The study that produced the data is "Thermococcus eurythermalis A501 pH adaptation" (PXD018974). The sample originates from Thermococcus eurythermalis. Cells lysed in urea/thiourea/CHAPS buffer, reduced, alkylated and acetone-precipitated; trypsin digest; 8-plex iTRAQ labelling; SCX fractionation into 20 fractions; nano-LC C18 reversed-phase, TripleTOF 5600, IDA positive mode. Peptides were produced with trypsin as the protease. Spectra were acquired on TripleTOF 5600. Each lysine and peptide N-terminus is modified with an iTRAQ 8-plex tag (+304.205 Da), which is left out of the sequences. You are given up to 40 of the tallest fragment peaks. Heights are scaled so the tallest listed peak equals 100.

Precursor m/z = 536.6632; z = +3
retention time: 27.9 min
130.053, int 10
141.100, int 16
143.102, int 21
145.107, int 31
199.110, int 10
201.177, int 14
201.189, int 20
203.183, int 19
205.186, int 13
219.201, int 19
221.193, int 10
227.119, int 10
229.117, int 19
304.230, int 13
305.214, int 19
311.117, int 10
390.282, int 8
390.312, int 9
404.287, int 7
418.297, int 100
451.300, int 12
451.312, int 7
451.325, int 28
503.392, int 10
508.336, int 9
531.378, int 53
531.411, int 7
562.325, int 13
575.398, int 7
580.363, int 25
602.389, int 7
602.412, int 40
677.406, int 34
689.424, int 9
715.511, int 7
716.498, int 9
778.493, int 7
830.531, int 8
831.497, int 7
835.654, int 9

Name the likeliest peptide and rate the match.
1. LIAIDTPEK: 99%

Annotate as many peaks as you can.
199.110 TP internal
229.117 ID internal
305.214 tag ion
390.312 a1
418.297 b1
451.312 y1
503.392 a2
531.378 b2
580.363 y2
602.412 b3
677.406 y3
715.511 b4
830.531 b5

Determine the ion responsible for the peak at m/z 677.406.
That's y3 at m/z 677.406, in other words the last 3 residues (PEK), charge 1+.

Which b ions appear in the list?
b1, b2, b3, b4 and b5.

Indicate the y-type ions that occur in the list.
y1, y2 and y3.

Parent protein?
ATP-binding protein (TEU_06385, A0A097QU17), residues 214 to 222.